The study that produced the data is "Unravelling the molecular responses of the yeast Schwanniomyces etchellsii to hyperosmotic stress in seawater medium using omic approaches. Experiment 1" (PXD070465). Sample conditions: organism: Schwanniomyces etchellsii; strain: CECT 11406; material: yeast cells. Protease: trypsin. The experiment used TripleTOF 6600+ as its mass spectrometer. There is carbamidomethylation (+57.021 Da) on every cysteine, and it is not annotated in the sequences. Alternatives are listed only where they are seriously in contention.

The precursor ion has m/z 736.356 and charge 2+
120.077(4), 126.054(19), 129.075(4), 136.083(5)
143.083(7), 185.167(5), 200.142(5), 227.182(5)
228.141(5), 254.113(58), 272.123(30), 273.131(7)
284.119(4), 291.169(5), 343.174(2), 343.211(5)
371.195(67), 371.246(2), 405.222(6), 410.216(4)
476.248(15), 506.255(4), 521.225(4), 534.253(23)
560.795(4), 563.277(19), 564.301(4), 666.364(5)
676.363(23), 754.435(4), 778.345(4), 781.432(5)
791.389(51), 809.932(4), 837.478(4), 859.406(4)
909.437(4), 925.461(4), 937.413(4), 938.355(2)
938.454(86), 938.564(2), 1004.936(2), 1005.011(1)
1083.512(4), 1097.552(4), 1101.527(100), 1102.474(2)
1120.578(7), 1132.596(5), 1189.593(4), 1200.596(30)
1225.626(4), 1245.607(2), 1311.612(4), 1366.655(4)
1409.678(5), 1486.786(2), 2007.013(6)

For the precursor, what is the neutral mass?
Take the m/z, subtract 1.00728, multiply what remains by 2, and you get 1470.697 Da.

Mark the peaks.
291.169: y_3 +GSK | 476.248: y_5 +AN | 563.277: y_6 +S | 676.363: y_7 +I | 791.389: y_8 +D | 938.454: y_9 +F | 1101.527: y_10 +Y | 1200.596: y_11 +V | 272.123: b_2 +(+42.01)-TQ | 371.195: b_3 +V | 534.253: b_4 +Y | 909.437: b_7 +FDI | 1083.512: y_10-18 | 1311.612: y_12-17 | 254.113: b_2-18 | 778.345: b_6-18

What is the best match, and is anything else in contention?
- (+42.01)-TQVYFDISANGSK [almost certain, 99%]

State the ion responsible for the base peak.
m/z 1101.527 = y_10; the last 10 residues (YFDISANGSK), charge 1+.

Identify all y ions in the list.
y3, y5, y6, y7, y8, y9, y10 and y11.